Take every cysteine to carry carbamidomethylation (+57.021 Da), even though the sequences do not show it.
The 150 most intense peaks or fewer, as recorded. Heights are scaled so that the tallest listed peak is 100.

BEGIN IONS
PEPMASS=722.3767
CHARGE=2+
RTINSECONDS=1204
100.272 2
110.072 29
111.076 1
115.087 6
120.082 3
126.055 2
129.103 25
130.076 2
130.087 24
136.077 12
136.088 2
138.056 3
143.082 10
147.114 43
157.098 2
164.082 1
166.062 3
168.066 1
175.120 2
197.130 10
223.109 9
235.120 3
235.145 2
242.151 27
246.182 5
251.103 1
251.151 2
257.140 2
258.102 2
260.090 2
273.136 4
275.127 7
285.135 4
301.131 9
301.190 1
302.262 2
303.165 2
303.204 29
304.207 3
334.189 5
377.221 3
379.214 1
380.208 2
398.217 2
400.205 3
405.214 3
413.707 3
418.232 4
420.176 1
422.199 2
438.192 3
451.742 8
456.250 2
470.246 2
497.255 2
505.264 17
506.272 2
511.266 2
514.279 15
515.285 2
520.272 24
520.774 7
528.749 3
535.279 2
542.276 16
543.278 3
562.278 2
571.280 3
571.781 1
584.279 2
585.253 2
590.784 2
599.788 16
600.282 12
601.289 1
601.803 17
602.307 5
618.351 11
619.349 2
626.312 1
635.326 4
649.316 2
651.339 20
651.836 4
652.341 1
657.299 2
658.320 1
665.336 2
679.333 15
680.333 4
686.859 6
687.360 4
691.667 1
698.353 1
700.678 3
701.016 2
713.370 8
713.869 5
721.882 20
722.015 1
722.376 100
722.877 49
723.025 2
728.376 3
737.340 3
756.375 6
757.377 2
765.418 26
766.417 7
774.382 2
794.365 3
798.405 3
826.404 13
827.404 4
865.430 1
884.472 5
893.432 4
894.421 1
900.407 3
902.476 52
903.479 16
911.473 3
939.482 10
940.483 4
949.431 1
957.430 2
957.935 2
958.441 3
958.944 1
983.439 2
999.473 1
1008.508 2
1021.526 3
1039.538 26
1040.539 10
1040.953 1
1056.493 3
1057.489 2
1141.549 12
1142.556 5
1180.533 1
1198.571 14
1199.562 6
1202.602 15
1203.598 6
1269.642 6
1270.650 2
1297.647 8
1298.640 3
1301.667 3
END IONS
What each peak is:
147.11	y1 +K
246.18	y2 +V
303.20	y3 +G
418.23	y4 +D
505.26	y5 +S
618.35	y6 +I
765.42	y7 +F
902.48	y8 +H
451.74	y8^2
1039.54	y9 +H
520.27	y9^2
1202.60	y10 +Y
601.80	y10^2
1301.67	y11 +V
651.34	y11^2
686.86	y12^2 +A
143.08	b2 +AA
242.15	b3 +V
405.21	b4 +Y
542.28	b5 +H
679.33	b6 +H
826.40	b7 +F
413.71	b7^2
939.48	b8 +I
470.25	b8^2
1141.55	b10 +SD
571.28	b10^2
1198.57	b11 +G
599.79	b11^2
1297.65	b12 +V
129.10	y1-H2O
130.09	y1-NH3
884.47	y8-H2O
1021.53	y9-H2O
511.27	y9-H2O^2
1008.51	b9-H2O
562.28	b10-H2O^2
590.78	b11-H2O^2
115.09	a2
377.22	a4
514.28	a5
798.41	a7
1269.64	a12
713.37	parent-H2O^2
722.38	parent^2
157.10	internal-GV
257.14	internal-HF-CO
260.09	internal-SDG
273.14	internal-YH-CO
275.13	internal-HH
285.14	internal-HF
301.13	internal-YH
422.20	internal-HHF
438.19	internal-YHH
535.28	internal-HHFI
110.07	immonium H
120.08	immonium F
136.08	immonium Y
111.08	immonium H iso1
304.21	y3 iso1
506.27	y5 iso1
515.29	a5 iso1
520.77	y9^2 iso1
543.28	b5 iso1
571.78	b10^2 iso1
602.31	y10^2 iso1
619.35	y6 iso1
651.84	y11^2 iso1
652.34	y11^2 iso2
680.33	b6 iso1
687.36	y12^2 iso1
713.87	parent-H2O^2 iso1
722.88	parent^2 iso1
766.42	y7 iso1
827.40	b7 iso1
903.48	y8 iso1
940.48	b8 iso1
1040.54	y9 iso1
1142.56	b10 iso1
1203.60	y10 iso1
1270.65	a12 iso1
1298.64	b12 iso1
Suggested sequence: AAVYHHFISDGVK
Posterior probability: 99%
Mods: none
Elemental formula: C67H98N18O18
Theoretical neutral mass: 1442.7306 Da
Bonds covered: 12 of 12
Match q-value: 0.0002
From protein: Complement C3 (C3, F7BTW7)
Residues: 913-925
Organism: Equus caballus
Order not fixed by the main ion series: none

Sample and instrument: Source species: Equus caballus. Cleavage enzyme: trypsin. Acquisition details: instrument Q Exactive HF, fragmentation HCD.